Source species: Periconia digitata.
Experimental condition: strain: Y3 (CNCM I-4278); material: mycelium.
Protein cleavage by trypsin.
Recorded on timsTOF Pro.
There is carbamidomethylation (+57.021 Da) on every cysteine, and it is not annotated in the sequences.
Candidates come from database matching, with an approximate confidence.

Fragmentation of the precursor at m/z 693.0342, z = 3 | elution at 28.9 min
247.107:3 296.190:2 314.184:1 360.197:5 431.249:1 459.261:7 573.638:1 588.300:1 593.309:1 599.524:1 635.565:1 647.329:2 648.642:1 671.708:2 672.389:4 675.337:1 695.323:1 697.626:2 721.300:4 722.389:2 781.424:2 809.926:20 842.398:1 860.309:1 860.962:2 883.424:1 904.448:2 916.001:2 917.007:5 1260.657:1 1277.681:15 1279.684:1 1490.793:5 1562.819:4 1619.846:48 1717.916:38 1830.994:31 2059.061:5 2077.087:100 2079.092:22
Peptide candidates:
1. M[+15.9949]VLVGAGGVPHQQLVDLAEK (prob. 0.90)
Protein match: mitochondrial processing peptidase (PDIGIT_LOCUS12868, A0A9W4UPE9) | Location: 227-246 | Organism: Periconia digitata | Observed mass: 2076.081 Da | Stretches of unproven order: M1-V2, G7-V9, P10-K20
Peak identities: 1717.916 (y17+), 1830.994 (y18+), 809.926 (y16++), 1277.681 (y11+), 459.261 (b4+), 1490.793 (y14+), 360.197 (b3+), 247.107 (b2+), 671.708 (precursor-CH4SO+++), 916.001 (y18++), 781.424 (y15++), 1260.657 (y11-NH3+)